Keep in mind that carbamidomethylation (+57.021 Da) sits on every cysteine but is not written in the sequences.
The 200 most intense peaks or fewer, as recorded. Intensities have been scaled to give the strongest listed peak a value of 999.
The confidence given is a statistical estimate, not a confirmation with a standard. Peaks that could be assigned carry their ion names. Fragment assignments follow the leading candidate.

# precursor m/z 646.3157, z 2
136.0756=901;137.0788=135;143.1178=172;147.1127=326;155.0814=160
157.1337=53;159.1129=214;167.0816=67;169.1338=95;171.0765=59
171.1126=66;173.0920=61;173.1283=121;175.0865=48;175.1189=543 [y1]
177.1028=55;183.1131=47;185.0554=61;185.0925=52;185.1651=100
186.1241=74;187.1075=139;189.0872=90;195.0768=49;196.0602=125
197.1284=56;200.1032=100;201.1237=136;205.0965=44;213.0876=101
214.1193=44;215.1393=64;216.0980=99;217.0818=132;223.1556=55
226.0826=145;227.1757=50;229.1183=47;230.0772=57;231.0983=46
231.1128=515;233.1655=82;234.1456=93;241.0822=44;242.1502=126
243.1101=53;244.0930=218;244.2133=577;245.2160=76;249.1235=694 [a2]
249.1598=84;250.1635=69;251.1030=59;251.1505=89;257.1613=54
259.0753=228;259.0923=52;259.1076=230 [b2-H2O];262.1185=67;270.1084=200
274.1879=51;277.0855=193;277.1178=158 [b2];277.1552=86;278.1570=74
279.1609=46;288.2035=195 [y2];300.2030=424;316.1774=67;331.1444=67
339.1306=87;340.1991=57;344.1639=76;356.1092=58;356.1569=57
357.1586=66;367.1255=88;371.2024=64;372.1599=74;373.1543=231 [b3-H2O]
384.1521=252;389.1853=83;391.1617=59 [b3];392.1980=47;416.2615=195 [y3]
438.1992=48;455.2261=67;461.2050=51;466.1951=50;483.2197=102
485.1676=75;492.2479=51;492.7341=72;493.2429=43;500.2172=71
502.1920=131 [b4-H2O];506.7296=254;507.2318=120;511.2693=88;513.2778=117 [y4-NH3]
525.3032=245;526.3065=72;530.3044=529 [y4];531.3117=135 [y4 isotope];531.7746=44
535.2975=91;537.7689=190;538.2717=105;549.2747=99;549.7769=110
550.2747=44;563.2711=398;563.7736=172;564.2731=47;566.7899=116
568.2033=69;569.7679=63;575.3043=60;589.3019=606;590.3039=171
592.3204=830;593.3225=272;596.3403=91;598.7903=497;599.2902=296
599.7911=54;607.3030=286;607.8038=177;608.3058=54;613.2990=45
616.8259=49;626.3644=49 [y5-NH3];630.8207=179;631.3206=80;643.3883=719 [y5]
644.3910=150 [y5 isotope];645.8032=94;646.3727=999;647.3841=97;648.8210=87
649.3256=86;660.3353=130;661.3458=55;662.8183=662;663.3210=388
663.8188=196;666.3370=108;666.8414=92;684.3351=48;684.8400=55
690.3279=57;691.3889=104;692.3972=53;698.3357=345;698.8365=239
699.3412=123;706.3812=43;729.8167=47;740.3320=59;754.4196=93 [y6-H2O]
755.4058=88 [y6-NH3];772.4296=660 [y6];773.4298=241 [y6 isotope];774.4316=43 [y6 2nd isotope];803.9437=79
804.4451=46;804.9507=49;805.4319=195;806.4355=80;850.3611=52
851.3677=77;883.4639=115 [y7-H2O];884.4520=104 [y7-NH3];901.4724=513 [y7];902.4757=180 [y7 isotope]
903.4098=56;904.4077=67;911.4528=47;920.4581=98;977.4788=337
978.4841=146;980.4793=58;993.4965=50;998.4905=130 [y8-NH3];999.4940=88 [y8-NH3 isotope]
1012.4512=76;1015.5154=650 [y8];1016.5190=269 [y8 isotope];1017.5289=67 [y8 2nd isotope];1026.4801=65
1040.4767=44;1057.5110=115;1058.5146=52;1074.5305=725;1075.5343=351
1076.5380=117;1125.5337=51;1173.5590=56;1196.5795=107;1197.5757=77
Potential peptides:
  EFNEELNQIR (99%)
Mods: none
Calculated monoisotopic mass: 1290.6204 Da
Share of listed intensity explained: 24%
Backbone bonds with an ion: 8 of 9
Source protein: Uncharacterized protein (EHI_131060, C4LXH4)
Measured neutral mass: 1290.617 Da
Stretches of unproven order: E1-F2

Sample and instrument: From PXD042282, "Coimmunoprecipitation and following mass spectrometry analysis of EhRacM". Derived from Entamoeba histolytica HM-1:IMSS. Conditions of this sample: strain: HM-1:IMSS; material: trophozoites; genotype: HA-EhRacM overexpression; treatment: DSP crosslinking; medium: BIS medium; extract: anti-HA co-immunoprecipitation eluate. The proteins had been digested by trypsin. MS instrument: Orbitrap Fusion Lumos.